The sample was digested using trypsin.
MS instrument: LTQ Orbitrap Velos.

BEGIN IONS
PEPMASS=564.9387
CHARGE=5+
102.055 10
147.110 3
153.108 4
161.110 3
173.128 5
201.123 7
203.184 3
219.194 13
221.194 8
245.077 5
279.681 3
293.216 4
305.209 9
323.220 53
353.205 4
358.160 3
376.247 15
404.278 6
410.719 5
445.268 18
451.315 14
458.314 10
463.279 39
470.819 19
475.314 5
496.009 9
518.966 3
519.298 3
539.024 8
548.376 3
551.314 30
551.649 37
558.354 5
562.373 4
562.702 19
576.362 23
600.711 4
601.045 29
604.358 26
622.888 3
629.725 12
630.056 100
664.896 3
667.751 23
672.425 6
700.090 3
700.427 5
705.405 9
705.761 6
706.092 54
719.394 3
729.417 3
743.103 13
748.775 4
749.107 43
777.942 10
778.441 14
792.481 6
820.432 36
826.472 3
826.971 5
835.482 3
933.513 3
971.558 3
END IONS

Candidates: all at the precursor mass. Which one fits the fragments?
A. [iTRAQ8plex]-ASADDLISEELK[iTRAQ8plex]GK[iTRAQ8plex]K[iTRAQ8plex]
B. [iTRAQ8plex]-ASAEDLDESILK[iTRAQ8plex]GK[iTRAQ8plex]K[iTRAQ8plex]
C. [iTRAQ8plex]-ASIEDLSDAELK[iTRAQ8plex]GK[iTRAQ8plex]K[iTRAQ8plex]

Option C: [iTRAQ8plex]-ASIEDLSDAELK[iTRAQ8plex]GK[iTRAQ8plex]K[iTRAQ8plex]. Tally of matched b and y ions: 7 for A, 6 for B and 17 for C.

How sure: 0.99
Peak identities: 451.315 y(1), 470.819 y(3)^2+, 458.314 y(4)^3+, 496.009 y(5)^3+, 539.024 y(6)^3+, 562.702 y(7)^3+, 601.045 y(8)^3+, 630.056 y(9)^3+, 667.751 y(10)^3+, 706.092 y(11)^3+, 749.107 y(12)^3+, 376.247 b(1), 463.279 b(2), 576.362 b(3), 705.405 b(4), 820.432 b(5), 933.513 b(6), 445.268 b(2)-H2O, 558.354 b(3)-H2O, 173.128 int. SI-CO, 201.123 int. SI, 245.077 int. ED, 358.160 int. IED, 102.055 immonium E, 305.209 whole tag